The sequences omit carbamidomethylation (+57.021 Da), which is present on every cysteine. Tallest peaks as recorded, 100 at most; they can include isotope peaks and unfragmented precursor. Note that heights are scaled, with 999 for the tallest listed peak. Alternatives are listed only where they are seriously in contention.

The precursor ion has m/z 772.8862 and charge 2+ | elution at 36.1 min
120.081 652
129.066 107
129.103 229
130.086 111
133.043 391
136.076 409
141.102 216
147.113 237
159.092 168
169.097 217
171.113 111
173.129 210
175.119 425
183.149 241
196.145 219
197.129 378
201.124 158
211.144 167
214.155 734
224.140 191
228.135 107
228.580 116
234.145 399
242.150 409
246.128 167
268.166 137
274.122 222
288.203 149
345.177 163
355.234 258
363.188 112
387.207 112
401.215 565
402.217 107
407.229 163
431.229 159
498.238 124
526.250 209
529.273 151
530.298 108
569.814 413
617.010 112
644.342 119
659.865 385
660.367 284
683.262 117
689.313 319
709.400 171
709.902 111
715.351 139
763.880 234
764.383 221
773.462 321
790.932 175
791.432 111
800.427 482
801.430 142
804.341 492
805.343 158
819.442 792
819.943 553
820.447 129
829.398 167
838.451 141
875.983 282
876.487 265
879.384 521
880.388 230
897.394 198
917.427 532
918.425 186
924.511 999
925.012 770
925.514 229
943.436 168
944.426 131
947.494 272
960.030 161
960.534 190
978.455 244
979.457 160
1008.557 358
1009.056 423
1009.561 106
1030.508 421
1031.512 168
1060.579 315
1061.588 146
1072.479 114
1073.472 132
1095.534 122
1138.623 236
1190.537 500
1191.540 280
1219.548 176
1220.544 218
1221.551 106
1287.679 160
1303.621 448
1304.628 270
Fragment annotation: 129.103 y1-18 | 130.086 y1-17 | 133.043 immonium C(cam) | 136.076 immonium Y | 147.113 y1 | 214.155 a2 | 224.140 b2-18 | 234.145 y2 | 242.150 b2 | 345.177 y3-18 | 355.234 b3 | 363.188 y3 | 387.207 int. LLC | 498.238 b4-17 | 526.250 y4 | 689.313 y5 | 763.880 prec-18^2 | 764.383 prec-18^2 isotope | 804.341 y6 | 805.343 y6 isotope | 838.451 b7-18 | 917.427 y7 | 918.425 y7 isotope | 1030.508 y8 | 1031.512 y8 isotope | 1190.537 y9 | 1191.540 y9 isotope | 1303.621 y10 | 1304.628 y10 isotope
Match: QLLCLIDYYESK
Probability correct: 99%
Alternatives: none
Theoretical neutral mass: 1543.7592 Da
Error: -0.9 ppm
Intensity explained: 32%
Backbone bonds with an ion: 10 of 11
Order not fixed by the main ion series: Q1-L2

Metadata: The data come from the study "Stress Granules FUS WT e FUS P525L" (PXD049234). The sample was sourced from Homo sapiens. Recorded for this sample: material: stress granule immunoprecipitate; genotype: FUS P525L; treatment: anti-GFP pull-down (GFP-G3BP1); stress: sodium arsenite 0.5 mM. Proteolytic enzyme: trypsin. MS instrument: Orbitrap Exploris 480 | fragmentation: HCD.